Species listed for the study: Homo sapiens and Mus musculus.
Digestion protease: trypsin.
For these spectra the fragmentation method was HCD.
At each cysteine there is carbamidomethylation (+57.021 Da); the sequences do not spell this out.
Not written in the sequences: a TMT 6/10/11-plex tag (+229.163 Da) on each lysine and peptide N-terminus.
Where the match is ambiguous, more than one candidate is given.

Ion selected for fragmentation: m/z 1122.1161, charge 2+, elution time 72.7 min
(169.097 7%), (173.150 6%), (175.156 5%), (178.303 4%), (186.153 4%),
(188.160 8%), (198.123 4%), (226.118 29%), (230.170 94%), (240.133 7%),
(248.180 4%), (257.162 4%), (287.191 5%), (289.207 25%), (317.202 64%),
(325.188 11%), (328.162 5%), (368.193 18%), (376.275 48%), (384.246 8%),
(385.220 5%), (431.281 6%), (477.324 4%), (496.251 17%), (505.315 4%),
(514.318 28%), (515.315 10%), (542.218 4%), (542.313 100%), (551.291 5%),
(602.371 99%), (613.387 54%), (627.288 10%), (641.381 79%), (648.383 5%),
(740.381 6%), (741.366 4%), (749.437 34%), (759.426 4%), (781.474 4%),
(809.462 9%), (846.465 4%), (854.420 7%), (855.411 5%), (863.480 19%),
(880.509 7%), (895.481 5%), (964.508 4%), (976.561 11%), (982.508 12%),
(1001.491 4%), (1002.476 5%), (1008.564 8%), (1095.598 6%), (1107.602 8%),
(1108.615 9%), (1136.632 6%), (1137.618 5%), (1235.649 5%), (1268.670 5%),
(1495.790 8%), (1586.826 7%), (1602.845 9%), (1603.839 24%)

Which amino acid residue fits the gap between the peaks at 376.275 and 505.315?
The residue mass of glutamate (E) is 129.043, which matches the gap of 129.040.

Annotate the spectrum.
376.275 -> y1 | 505.315 -> y2 | 602.371 -> y3 | 749.437 -> y4 | 863.480 -> y5 | 976.561 -> y6 | 1107.602 -> y7 | 1235.649 -> y8 | 1602.845 -> y12 | 317.202 -> b1 | 542.313 -> b3 | 641.381 -> b4 | 809.462 -> b6 | 880.509 -> b7 | 1008.564 -> b8 | 1136.632 -> b9 | 846.465 -> y5-NH3 | 289.207 -> a1 | 514.318 -> a3 | 613.387 -> a4 | 781.474 -> a6 | 169.097 -> int PA | 198.123 -> int PQ-CO | 226.118 -> int PQ | 240.133 -> int PAA | 325.188 -> int PQV | 328.162 -> int AQQ | 368.193 -> int PAAQ | 496.251 -> int PAAQQ | 627.288 -> int PAAQQM | 230.170 -> cleaved tag | 1108.615 -> y7 isotope

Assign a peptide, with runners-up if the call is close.
SPQVPAAQQMLNFPEK (very high, 99%)